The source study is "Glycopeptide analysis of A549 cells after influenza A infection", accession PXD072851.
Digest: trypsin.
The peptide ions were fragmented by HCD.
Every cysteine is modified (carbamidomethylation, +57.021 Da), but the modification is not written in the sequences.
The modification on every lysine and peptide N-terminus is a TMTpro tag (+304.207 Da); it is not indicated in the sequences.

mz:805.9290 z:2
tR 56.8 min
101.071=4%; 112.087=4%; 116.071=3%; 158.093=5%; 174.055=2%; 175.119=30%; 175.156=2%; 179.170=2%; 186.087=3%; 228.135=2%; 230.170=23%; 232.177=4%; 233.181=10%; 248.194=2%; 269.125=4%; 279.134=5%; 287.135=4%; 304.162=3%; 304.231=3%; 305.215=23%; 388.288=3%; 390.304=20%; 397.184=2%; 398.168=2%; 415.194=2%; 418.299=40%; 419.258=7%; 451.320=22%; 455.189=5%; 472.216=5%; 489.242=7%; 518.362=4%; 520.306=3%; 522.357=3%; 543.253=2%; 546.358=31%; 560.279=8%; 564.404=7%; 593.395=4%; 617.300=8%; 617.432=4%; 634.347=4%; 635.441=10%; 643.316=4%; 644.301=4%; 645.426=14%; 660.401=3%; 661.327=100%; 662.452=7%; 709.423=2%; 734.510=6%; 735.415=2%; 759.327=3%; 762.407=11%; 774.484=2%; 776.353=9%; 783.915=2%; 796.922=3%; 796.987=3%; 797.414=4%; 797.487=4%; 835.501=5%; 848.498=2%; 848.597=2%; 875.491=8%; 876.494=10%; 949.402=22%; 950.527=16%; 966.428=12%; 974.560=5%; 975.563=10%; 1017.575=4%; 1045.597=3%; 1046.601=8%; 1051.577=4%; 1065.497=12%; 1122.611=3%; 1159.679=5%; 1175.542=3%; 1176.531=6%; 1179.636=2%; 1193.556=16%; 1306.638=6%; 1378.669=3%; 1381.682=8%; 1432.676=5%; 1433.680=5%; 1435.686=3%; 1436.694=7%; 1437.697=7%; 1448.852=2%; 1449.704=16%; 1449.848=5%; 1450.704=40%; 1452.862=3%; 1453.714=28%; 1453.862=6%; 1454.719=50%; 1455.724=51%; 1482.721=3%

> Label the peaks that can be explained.
175.119: y1, 304.162: y2, 489.242: y4, 560.279: y5, 661.327: y6, 776.353: y7, 966.428: y8, 1065.497: y9, 1193.556: y10, 418.299: b1, 546.358: b2, 645.426: b3, 835.501: b4, 950.527: b5, 1051.577: b6, 1122.611: b7, 1179.636: b8, 158.093: y1-NH3, 287.135: y2-NH3, 415.194: y3-NH3, 472.216: y4-NH3, 543.253: y5-NH3, 643.316: y6-H2O, 644.301: y6-NH3, 759.327: y7-NH3, 949.402: y8-NH3, 1175.542: y10-H2O, 1176.531: y10-NH3, 390.304: a1, 518.362: a2, 617.432: a3, 796.922: p-H2O++, 797.414: p-NH3++, 186.087: internal-GQ, 228.135: internal-QV, 101.071: imm. Q, 112.087: imm. R-NH3, 305.215: intact tag

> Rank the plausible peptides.
LQVW(kyn)DTAGQER (confidence 90%)